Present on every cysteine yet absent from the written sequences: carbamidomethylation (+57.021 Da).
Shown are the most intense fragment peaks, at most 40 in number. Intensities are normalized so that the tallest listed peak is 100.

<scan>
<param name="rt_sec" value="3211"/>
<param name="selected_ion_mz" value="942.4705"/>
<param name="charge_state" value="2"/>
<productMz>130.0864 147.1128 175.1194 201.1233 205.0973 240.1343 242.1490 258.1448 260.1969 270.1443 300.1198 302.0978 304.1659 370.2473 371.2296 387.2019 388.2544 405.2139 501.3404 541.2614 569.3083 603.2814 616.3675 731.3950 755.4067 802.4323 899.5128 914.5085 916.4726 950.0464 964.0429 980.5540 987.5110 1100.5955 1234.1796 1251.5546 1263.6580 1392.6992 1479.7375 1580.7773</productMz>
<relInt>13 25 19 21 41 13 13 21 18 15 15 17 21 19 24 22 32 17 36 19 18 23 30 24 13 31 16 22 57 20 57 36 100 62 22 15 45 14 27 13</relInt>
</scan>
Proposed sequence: FGVTSEYLANADDIQIK - 99%
Elemental formula: C84H130N20O29 | Calculated mass: 1882.9313 Da | Error: -2.6 ppm | Bond coverage: 15 of 16 | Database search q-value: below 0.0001 | Protein: Glutamate synthase, large subunit (gltB, Q0RFY3) | Location: 959-975 | Species: Frankia alni | Neutral mass: 1882.926 Da
Explained peaks:
* 130.0864 = y1-NH3
* 147.1128 = y1
* 201.1233 = int(VT)
* 205.0973 = b2
* 240.1343 = int(GVT-H2O)
* 242.1490 = int(IQ)
* 258.1448 = int(GVT)
* 260.1969 = y2
* 302.0978 = int(ADD)
* 304.1659 = b3
* 370.2473 = y3-H2O
* 371.2296 = y3-NH3
* 387.2019 = b4-H2O
* 388.2544 = y3
* 405.2139 = b4
* 501.3404 = y4
* 603.2814 = b6-H2O
* 616.3675 = y5
* 731.3950 = y6
* 802.4323 = y7
* 916.4726 = y8
* 987.5110 = y9
* 1100.5955 = y10
* 1251.5546 = b12-NH3
* 1263.6580 = y11
* 1392.6992 = y12
* 1479.7375 = y13
* 1580.7773 = y14

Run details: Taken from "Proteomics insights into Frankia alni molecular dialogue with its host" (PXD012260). Origin (species): Frankia alni ACN14a. Conditions of this sample: strain: ACN14a. Proteins were subjected to digestion with trypsin. Instrument = Q Exactive.